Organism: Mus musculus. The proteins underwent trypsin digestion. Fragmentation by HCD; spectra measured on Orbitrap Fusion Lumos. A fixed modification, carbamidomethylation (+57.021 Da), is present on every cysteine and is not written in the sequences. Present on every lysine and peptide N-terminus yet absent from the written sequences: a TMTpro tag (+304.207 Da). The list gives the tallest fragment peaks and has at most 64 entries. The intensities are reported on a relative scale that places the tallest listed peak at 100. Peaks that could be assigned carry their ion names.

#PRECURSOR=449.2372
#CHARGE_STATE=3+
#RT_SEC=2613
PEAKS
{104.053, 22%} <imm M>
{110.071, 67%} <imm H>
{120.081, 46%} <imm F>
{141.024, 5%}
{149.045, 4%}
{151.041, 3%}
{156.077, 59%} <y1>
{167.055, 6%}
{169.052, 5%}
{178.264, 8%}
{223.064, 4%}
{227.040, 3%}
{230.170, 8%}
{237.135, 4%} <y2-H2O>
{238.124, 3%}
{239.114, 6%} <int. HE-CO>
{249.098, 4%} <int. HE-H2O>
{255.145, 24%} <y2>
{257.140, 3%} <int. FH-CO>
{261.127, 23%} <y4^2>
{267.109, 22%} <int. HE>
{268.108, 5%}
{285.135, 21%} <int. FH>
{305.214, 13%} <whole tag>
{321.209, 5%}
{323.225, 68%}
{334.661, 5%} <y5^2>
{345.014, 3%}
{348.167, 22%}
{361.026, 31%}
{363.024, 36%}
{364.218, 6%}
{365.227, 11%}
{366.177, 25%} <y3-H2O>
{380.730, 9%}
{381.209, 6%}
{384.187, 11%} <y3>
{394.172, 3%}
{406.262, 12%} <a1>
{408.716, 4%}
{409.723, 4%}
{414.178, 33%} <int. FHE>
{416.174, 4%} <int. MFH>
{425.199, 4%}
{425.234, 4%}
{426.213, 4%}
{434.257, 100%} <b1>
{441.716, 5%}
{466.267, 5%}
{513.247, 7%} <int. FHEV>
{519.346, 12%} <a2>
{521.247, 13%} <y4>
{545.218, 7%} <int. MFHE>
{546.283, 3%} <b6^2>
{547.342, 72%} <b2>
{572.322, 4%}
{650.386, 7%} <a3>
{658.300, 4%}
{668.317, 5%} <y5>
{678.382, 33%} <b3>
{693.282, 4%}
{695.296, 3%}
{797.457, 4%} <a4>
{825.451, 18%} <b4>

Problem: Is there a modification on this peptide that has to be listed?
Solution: Modifications to report: none.

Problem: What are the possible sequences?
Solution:
- ELMFHEVH, probability 99%

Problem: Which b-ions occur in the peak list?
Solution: b1, b2, b3, b4 and b6.

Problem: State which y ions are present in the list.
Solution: y1, y2, y3, y4 and y5.

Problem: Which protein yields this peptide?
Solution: Coenzyme Q-binding protein COQ10 homolog B, mitochondrial (Coq10a, E9Q3H6), residues 250 to 257.